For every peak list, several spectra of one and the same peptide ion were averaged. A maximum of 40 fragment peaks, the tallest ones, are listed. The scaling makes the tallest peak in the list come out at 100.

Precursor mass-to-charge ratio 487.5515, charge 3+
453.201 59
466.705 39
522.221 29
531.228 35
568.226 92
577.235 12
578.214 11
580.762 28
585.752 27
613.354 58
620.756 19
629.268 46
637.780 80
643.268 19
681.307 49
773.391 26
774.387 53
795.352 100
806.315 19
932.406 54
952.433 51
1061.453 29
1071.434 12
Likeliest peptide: GENVEHNIDYDR
Confidence: high, 99%
Elemental formula: C60H89N19O24
Calculated monoisotopic mass: 1459.6328 Da
Share of listed intensity explained: 69%
Bonds covered: 8 of 11
Explained peaks:
453.201 59 y3
466.705 39 y7^2
522.221 29 y8-H2O^2
531.228 35 y8^2
568.226 92 y4
577.235 12 b10-H2O^2
578.214 11 unassigned
580.762 28 y9^2
585.752 27 unassigned
613.354 58 unassigned
620.756 19 unassigned
629.268 46 y10-NH3^2
637.780 80 y10^2
643.268 19 unassigned
681.307 49 y5
773.391 26 unassigned
774.387 53 unassigned
795.352 100 y6
806.315 19 unassigned
932.406 54 y7
952.433 51 unassigned
1061.453 29 y8
1071.434 12 unassigned

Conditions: The origin of the sample is Zea mays. The fragments were produced by CID.